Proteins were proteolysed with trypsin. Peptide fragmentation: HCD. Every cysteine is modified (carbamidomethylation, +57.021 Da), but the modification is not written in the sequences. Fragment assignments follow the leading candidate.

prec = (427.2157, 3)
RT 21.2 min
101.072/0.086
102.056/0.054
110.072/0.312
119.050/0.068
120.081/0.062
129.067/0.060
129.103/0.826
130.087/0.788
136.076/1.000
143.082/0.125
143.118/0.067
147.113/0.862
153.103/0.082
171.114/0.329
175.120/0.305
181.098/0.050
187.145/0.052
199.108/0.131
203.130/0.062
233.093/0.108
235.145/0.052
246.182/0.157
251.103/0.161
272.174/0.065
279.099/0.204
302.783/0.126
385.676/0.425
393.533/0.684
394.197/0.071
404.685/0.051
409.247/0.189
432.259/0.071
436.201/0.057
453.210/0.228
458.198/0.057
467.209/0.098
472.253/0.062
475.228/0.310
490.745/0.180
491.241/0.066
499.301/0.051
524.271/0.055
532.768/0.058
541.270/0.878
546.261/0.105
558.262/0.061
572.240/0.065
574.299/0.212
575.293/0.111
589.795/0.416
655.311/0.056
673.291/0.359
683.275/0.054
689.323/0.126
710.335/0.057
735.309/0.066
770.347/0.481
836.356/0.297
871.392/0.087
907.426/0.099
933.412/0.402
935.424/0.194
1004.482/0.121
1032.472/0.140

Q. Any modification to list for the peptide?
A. Modifications to report: none.

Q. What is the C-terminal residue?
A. The residue is lysine (K).

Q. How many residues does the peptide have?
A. Residue count: 11.

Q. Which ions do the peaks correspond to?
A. 147.113 = y1 +K | 246.182 = y2 +V | 409.247 = y3 +Y | 524.271 = y4 +D | 710.335 = y6 +GE | 490.745 = y8++ +NR | 541.270 = y9++ +T | 589.795 = y10++ +P | 393.533 = y10+++ | 199.108 = b2 +TP | 871.392 = b8 | 436.201 = b8++ | 129.103 = y1-H2O | 130.087 = y1-NH3 | 181.098 = b2-H2O | 558.262 = b10-H2O++ | 171.114 = a2 | 458.198 = internal RGED | 102.056 = imm E | 136.076 = imm Y

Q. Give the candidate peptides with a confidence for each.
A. TPTNRGEDYVK, probability 0.99